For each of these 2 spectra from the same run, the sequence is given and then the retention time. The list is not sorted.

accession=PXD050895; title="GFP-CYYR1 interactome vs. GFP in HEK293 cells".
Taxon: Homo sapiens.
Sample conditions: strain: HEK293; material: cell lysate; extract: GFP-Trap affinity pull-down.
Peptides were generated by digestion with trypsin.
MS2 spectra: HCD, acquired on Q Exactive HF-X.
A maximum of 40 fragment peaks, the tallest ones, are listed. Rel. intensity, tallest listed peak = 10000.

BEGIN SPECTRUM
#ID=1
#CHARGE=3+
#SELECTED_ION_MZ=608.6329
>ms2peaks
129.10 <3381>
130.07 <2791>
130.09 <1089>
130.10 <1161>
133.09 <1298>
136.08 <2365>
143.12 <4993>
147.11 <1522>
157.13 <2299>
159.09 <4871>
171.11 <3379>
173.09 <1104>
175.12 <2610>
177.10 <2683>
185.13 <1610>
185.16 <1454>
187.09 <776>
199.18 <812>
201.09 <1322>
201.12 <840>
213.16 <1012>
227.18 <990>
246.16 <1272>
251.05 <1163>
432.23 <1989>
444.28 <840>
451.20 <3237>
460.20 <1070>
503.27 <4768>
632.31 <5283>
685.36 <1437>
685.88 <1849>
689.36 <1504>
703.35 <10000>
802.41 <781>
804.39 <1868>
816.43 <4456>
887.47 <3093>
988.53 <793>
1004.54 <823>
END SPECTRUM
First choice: AVCM[+15.9949]LSNTTAIAEAWAR (prob. 99%)
Identified fragments:
* 143.12 = a2
* 157.13 = AI-CO internal
* 159.09 = Imm-W
* 171.11 = b2
* 173.09 = TA internal
* 175.12 = y1
* 185.13 = AI internal
* 201.09 = AE internal
* 201.12 = LS internal
* 246.16 = y2
* 251.05 = CM[+15.9949] internal
* 432.23 = y3
* 503.27 = y4
* 632.31 = y5
* 703.35 = y6
* 816.43 = y7
* 887.47 = y8
* 988.53 = y9
Elution time: 73.3 minutes

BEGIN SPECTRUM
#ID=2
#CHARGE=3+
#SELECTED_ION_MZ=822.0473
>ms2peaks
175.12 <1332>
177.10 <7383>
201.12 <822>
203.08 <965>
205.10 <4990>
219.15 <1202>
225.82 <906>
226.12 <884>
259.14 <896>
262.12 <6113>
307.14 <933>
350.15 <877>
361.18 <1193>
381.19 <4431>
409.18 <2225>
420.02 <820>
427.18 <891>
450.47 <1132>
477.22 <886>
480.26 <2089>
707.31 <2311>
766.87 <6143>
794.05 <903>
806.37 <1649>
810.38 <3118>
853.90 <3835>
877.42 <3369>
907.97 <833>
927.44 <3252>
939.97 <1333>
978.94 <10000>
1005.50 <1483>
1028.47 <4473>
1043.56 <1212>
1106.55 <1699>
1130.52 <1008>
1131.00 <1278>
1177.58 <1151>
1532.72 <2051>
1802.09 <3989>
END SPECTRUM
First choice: GFGFVCFSSPEEATKAVTEMNGR (prob. 99%)
Identified fragments:
* 175.12 = y1
* 177.10 = a2
* 201.12 = VT internal
* 203.08 = VC internal
* 205.10 = b2
* 262.12 = b3
* 350.15 = FVC internal
* 381.19 = a4
* 409.18 = b4
* 427.18 = PEEA internal
* 477.22 = y4
* 707.31 = y6
* 766.87 = y14^2
* 806.37 = y7
* 810.38 = y15^2
* 853.90 = y16^2
* 877.42 = y8
* 927.44 = y17^2
* 978.94 = y18^2
* 1005.50 = y9
* 1028.47 = y19^2
* 1106.55 = y10
* 1130.52 = y21^2
* 1177.58 = y11
* 1532.72 = y14
Elution time: 80.1 minutes